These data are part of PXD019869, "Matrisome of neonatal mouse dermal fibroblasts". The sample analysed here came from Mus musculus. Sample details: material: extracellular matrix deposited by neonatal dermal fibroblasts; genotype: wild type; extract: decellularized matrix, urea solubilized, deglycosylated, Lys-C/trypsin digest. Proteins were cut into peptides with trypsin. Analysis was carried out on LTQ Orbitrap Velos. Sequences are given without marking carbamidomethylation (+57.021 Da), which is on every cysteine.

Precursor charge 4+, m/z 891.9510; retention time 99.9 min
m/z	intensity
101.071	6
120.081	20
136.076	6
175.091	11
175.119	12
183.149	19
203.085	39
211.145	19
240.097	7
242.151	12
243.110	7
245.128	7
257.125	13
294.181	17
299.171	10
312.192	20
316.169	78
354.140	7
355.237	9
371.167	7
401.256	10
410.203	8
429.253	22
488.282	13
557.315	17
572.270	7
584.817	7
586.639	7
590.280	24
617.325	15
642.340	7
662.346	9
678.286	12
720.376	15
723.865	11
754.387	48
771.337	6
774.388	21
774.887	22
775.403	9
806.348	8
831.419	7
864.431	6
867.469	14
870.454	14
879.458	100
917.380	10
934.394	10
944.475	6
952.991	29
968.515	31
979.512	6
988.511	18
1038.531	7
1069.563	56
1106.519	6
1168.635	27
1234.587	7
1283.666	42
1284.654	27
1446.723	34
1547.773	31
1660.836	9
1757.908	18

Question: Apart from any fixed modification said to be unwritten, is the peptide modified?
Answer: Yes. Present: deamidation on N21.

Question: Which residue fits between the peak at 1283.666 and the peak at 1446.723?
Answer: The separation is 163.057, consistent with tyrosine (Y) at residue mass 163.063.

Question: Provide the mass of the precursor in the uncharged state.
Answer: 3563.775 Da, i.e. (m/z − 1.00728) × 4.

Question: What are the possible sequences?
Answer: MALLQYGSQNQQQVAFPLTYN[Deamidated]VTTIHEALER
Conf.: secure
Also possible: none

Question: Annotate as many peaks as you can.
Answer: {"101.071": "imm. Q", "120.081": "imm. F", "136.076": "imm. Y", "175.091": "a2", "175.119": "y1", "183.149": "internal PL-CO", "203.085": "b2", "211.145": "internal PL", "242.151": "internal LQ", "243.110": "internal QN", "245.128": "internal FP", "257.125": "internal QQ", "294.181": "internal PLT-H2O", "299.171": "internal QVA", "312.192": "internal PLT", "316.169": "b3", "355.237": "internal LLQ", "371.167": "internal QNQ", "401.256": "a4", "429.253": "b4", "488.282": "y4", "557.315": "b5", "584.817": "y10²⁺", "586.639": "y15³⁺", "590.280": "internal PLTYN[Deamidated]", "617.325": "y5", "642.340": "y11²⁺", "720.376": "b6", "723.865": "y12²⁺", "754.387": "y6", "774.388": "y13²⁺", "774.887": "y13²⁺ M+1", "864.431": "b8", "867.469": "y7", "870.454": "y15-H2O²⁺", "879.458": "y15²⁺", "944.475": "y16-NH3²⁺", "952.991": "y16²⁺", "968.515": "y8", "979.512": "y17-H2O²⁺", "988.511": "y17²⁺", "1069.563": "y9", "1168.635": "y10", "1234.587": "b11", "1283.666": "y11", "1446.723": "y12", "1547.773": "y13", "1757.908": "y15"}

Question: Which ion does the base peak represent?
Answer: The peak at m/z 879.458 belongs to y15²⁺, i.e. the last 15 residues (PLTYNVTTIHEALER), charge 2+.

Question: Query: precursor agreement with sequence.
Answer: The mass error is +0.8 ppm, as the calculated m/z is 891.9502.